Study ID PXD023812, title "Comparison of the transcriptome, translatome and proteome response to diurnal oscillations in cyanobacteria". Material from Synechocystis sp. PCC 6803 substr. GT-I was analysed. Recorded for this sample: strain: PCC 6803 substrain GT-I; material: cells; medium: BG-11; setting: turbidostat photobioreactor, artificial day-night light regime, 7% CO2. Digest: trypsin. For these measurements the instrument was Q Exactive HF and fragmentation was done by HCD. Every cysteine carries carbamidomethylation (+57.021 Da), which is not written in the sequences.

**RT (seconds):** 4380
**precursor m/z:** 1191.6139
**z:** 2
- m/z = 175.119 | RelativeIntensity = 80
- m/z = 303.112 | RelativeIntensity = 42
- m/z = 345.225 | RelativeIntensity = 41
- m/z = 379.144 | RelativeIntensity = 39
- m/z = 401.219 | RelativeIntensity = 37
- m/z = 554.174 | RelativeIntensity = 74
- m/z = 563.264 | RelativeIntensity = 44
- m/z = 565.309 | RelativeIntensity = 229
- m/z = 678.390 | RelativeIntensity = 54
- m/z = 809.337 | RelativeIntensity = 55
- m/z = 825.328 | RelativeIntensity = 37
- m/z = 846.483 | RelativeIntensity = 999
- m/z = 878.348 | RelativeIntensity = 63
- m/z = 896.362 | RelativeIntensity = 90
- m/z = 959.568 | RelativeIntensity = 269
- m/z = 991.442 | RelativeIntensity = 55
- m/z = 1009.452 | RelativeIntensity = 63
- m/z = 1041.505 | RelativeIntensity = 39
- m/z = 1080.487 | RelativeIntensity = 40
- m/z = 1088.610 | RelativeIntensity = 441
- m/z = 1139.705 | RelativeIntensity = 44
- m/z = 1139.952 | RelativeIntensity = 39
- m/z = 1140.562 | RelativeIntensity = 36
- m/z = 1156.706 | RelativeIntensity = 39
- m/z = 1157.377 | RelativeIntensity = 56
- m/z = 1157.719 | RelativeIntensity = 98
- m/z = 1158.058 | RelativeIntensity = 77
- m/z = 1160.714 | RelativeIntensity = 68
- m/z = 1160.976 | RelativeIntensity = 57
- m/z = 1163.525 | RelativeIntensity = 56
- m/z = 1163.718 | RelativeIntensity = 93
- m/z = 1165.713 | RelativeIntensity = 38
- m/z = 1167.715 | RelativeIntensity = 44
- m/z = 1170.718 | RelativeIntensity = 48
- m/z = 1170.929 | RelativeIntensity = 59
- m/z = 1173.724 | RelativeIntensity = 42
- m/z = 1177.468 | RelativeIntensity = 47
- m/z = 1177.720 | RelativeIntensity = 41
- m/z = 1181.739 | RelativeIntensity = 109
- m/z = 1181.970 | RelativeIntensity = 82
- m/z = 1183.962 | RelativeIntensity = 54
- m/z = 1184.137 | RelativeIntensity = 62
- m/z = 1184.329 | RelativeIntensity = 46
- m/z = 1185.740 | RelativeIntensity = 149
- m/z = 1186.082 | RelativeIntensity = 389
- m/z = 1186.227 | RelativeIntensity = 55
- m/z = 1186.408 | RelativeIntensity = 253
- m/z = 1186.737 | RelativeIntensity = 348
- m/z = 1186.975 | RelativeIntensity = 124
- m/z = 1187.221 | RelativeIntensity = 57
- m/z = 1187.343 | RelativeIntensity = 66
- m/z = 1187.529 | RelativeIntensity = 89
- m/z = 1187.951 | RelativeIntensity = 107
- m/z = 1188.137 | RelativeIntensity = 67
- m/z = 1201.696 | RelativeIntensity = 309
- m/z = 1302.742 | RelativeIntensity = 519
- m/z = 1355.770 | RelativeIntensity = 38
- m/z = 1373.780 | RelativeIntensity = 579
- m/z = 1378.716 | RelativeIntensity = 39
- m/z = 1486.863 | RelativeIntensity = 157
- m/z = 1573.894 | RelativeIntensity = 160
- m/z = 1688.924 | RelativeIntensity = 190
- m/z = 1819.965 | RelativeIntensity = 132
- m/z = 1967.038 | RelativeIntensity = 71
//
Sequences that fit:
#1 LAACFMDSLATLEIPAIGYGIR: confident
Modifications: only the fixed ones
Monoisotopic mass: 2381.2123 Da
Mass error: +0.4 ppm
Intensity explained: 61%
Backbone bonds with an ion: 15 of 21
Species: Synechocystis sp.
Precursor neutral mass: 2381.213 Da
Residues whose order the peaks leave open: L1-C4, P15-A16, G18-Y19, G20-I21
Annotation:
ion	m/z
y1	175.12
int AAC	303.11
y3	345.23
int ACF	379.14
int CFMD	554.17
b5	563.26
y5	565.31
y6	678.39
b7	809.34
y8	846.48
b8-H2O	878.35
b8	896.36
y9	959.57
b9-H2O	991.44
b9	1009.45
b10	1080.49
y10	1088.61
b11-H2O	1163.53
y11	1201.70
y12	1302.74
y13-H2O	1355.77
y13	1373.78
y14	1486.86
y15	1573.89
y16	1688.92
y17	1819.97
y18	1967.04